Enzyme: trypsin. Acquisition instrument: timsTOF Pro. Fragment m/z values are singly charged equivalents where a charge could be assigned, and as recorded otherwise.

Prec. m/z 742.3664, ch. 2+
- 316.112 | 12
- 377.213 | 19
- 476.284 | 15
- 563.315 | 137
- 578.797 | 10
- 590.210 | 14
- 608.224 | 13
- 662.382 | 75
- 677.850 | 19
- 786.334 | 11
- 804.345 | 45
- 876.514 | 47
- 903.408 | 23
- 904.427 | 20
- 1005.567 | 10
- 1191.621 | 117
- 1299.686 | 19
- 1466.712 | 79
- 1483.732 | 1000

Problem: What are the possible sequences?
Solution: EYEGEK(+86.04)VSVTTR
Conf.: very likely, 90%

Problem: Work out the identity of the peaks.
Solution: {"377.213": "y3+ +TTR", "476.284": "y4+ +V", "563.315": "y5+ +S", "662.382": "y6+ +V", "876.514": "y7+ +K(+86.04)", "1005.567": "y8+ +E", "1191.621": "y10+ +EG", "677.850": "y11++ +Y", "608.224": "b5+", "590.210": "b5-H2O+", "804.345": "b6-H2O+", "903.408": "b7-H2O+", "1483.732": "prec+", "316.112": "internal EGE"}